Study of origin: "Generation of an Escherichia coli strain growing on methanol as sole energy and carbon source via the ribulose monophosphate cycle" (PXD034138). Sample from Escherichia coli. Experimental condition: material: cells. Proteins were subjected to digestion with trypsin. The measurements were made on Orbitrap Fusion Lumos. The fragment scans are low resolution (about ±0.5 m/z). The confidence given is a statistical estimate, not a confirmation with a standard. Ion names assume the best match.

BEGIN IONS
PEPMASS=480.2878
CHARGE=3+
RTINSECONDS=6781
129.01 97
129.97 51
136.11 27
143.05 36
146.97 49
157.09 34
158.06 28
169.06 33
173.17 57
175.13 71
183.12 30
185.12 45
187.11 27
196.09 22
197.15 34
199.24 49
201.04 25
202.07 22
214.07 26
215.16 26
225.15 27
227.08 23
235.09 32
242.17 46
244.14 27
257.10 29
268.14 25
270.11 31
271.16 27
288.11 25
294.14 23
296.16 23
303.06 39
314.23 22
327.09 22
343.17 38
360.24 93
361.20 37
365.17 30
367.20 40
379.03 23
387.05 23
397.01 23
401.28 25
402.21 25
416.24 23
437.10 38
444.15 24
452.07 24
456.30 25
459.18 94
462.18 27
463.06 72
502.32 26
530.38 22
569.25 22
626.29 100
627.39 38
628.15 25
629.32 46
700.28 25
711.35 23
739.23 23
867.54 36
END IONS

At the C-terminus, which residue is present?
Arginine (R).

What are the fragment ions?
175.13 [y1]; 303.06 [y3]; 360.24 [y4]; 459.18 [y5]; 629.32 [y7]; 700.28 [y8]; 214.07 [b2]; 343.17 [b3]; 456.30 [b4]; 569.25 [b5]; 626.29 [b6]; 739.23 [b7]; 867.54 [b9]; 157.09 [y1-H2O]; 215.16 [y2-NH3]; 196.09 [b2-H2O]; 129.01 [a1]; 627.39 [b6 M+1]

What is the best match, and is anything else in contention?
RGEILGIAGLVGAGR - 99%

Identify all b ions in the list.
b2, b3, b4, b5, b6, b7 and b9.